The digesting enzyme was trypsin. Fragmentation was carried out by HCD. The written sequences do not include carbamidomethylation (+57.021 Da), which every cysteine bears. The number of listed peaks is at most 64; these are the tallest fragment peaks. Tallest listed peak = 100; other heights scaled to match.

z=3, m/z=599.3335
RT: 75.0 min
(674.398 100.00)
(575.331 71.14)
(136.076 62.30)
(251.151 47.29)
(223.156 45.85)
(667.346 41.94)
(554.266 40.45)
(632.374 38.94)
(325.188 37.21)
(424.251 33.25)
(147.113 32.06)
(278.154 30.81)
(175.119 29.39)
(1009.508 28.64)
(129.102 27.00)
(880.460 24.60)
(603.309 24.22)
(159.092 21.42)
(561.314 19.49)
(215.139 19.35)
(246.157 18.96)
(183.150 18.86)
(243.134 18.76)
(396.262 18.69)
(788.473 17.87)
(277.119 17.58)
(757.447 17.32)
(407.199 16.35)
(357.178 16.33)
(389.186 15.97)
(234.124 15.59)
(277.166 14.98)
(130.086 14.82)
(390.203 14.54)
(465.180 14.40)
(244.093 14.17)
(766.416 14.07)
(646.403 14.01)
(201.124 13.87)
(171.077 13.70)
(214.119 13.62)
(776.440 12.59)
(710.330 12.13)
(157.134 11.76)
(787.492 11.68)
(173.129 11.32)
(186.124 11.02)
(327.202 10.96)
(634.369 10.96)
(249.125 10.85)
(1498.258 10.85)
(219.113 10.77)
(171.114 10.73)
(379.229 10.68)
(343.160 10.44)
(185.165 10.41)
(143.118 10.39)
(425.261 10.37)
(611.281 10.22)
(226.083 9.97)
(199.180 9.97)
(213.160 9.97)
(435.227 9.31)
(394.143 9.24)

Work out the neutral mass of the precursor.
Neutral mass = 3 × (m/z − 1.00728) = 1794.979 Da.

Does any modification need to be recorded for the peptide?
No, none.

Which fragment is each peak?
y1-H2O at 129.102, y1-NH3 at 130.086, y1 at 147.113, GGV internal at 214.119, a2 at 223.156, b2 at 251.151, y2 at 278.154, PIGG internal at 325.188, NVI internal at 327.202, ENV internal at 343.160, LEN internal at 357.178, y3-H2O at 389.186, IFE internal at 390.203, y3 at 407.199, y4 at 554.266, b6 at 575.331, a7 at 646.403, y5 at 667.346, b7 at 674.398, y6 at 766.416, b8 at 787.492, y7 at 880.460, y8 at 1009.508

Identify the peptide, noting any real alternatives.
  HIPIGGVLENVIFEMK, 0.99

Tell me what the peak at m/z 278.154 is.
What appears at m/z 278.154 is y2, namely the last 2 residues (MK), charge 1+.